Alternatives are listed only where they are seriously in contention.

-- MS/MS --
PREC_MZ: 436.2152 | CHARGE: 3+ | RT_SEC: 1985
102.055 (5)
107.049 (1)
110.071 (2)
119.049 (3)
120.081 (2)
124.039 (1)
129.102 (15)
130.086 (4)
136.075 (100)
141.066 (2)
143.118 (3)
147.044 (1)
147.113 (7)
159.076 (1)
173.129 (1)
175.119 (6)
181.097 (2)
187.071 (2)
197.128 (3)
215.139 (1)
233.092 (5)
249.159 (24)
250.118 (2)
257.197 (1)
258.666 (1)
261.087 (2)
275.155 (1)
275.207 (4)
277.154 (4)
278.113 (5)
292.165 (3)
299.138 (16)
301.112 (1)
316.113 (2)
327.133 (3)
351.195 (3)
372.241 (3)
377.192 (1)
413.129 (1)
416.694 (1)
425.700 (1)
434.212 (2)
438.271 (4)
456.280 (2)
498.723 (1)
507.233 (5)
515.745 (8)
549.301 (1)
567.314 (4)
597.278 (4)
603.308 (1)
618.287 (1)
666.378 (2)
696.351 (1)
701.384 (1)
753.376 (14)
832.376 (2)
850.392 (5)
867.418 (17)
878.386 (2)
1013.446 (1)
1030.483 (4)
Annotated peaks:
136.075: imm Y
249.159: a2
867.418: y7
299.138: YY-CO internal
129.102: y1-H2O
753.376: y6
515.745: y8^2
147.113: y1
102.055: imm E
850.392: y7-NH3
507.233: y8-NH3^2
278.113: YN internal
438.271: y3
567.314: y4
597.278: y9^2
275.207: y2
130.086: y1-NH3
277.154: b2
1030.483: y8
292.165: YK internal
327.133: YY internal
434.212: y7^2
187.071: GE internal
250.118: YN-CO internal
316.113: GEE internal
549.301: y4-H2O
696.351: y5
425.700: y7-NH3^2
257.197: y2-H2O
159.076: GE-CO internal
301.112: NGE internal
377.192: y6^2
275.155: y4-H2O^2
Best hit: LYYNGEEYKK
Est. probability: 99%
Modifications: none
Molecular formula: C61H87N13O19
Precursor mass error: -0.3 ppm
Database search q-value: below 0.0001
Observed mass: 1305.624 Da

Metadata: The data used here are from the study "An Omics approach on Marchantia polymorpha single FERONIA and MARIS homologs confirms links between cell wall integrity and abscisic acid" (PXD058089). In terms of species, the sample is from Marchantia polymorpha. Experimental condition: run type: fraction series; material: thallus with rhizoids; pooled conditions: Tak-1, Tak-2, Mpfer-1, Mpmri-1; extract: strong cation exchange fractionation; fraction: SCX fraction 8. Proteins were subjected to digestion with trypsin. The spectra come from Q Exactive Plus, and fragmentation was by HCD.